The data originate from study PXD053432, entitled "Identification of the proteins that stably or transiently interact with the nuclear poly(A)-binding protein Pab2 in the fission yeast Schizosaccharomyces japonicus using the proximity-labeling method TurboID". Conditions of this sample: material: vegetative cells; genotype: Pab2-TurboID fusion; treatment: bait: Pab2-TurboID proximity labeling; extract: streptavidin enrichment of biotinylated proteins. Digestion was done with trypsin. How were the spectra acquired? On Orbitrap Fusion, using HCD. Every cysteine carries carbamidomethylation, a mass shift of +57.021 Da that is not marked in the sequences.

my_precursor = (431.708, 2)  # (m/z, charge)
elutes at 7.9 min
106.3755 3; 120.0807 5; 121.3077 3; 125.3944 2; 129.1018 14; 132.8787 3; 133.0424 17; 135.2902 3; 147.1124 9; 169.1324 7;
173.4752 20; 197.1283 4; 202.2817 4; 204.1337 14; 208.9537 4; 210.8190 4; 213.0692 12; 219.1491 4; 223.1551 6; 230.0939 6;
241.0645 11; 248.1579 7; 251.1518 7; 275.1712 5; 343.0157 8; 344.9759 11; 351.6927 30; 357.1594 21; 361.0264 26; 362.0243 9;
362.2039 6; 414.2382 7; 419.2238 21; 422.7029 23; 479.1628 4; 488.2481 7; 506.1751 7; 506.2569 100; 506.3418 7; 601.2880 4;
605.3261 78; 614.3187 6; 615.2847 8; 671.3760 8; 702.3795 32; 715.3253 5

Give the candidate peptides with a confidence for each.
CPVSGSAGK
Certainty: 0.99
Other candidates: nothing close

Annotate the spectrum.
147.1124 y1; 204.1337 y2; 275.1712 y3; 362.2039 y4; 419.2238 y5; 506.2569 y6; 605.3261 y7; 702.3795 y8; 351.6927 y8++; 357.1594 b3; 129.1018 y1-H2O; 488.2481 y6-H2O; 133.0424 a1; 230.0939 a2; 422.7029 parent-H2O++; 169.1324 int(PV-CO); 197.1283 int(PV)

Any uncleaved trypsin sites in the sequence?
There are none.

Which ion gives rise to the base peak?
The ion y6 gives the peak at m/z 506.2569; it corresponds to the last 6 residues (SGSAGK), charge 1+.

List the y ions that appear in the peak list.
y1, y2, y3, y4, y5, y6, y7 and y8.

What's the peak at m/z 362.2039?
Ion: y4. m/z: 362.2039. Corresponds to the last 4 residues (SAGK), charge 1+.